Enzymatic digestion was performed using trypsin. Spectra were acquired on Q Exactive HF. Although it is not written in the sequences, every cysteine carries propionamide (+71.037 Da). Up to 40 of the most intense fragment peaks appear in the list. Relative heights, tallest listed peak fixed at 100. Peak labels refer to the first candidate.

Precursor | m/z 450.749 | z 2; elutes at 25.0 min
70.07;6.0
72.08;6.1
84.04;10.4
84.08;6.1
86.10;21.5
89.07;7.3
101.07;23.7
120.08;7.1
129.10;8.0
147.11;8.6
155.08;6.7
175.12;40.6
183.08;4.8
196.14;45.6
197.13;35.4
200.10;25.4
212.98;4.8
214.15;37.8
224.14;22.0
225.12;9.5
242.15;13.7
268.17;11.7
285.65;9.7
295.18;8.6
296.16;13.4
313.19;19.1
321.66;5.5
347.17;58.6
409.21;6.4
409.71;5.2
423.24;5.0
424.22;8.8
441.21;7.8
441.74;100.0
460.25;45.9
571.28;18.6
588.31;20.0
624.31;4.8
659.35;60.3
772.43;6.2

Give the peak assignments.
y(1) +R 175.12
y(3) +GD 347.17
y(4) +I 460.25
y(5) +Q 588.31
y(6) +A 659.35
y(7) +L 772.43
b(2) +QL 242.15
b(3) +A 313.19
y(5)-NH3 571.28
y(5)-H2O^2 285.65
y(6)-NH3^2 321.66
b(2)-H2O 224.14
b(2)-NH3 225.12
b(3)-H2O 295.18
b(3)-NH3 296.16
b(4)-H2O 423.24
b(4)-NH3 424.22
a(1) 101.07
a(2) 214.15
prec-H2O^2 441.74
int(AQ) 200.10
immonium Q-NH3 84.04
immonium L/I 86.10

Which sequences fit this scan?
QLAQIGDR [99%]

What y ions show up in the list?
y1, y3, y4, y5, y6 and y7.

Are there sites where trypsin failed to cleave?
No.

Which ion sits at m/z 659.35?
The peak at m/z 659.35 is y(6): the last 6 residues (AQIGDR), charge 1+.

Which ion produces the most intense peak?
The ion at m/z 441.74 is prec-H2O^2, corresponding to the whole peptide after loss of water.